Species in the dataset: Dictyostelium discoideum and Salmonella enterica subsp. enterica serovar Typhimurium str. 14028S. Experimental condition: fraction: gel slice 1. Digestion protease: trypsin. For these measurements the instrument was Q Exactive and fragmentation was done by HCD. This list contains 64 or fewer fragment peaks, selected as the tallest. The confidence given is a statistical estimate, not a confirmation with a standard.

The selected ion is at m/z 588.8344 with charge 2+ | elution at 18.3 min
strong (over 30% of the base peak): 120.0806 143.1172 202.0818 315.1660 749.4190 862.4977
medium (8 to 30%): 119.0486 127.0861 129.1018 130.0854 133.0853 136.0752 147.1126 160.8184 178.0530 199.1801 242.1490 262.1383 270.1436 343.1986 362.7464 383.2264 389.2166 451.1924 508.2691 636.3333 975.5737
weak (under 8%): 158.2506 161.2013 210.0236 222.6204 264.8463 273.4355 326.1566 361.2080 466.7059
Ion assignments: 202.0818 = b_2, 120.0806 = imm F, 749.4190 = y_6, 862.4977 = y_7, 315.1660 = b_3, 508.2691 = y_4, 129.1018 = y_1-H2O, 242.1490 = internal-LQ, 975.5737 = y_8, 343.1986 = y_3-H2O, 130.0854 = y_1-NH3, 262.1383 = y_2, 636.3333 = y_5, 389.2166 = internal-LQF, 147.1126 = y_1, 361.2080 = y_3
Call: SNLLLQFVDK (0.99)
Modifications: none
Theoretical neutral mass: 1175.6550 Da
Mass error: -0.7 ppm
Cleavages seen: 8 of 9
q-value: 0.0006
Species: Dictyostelium discoideum
Neutral mass: 1175.654 Da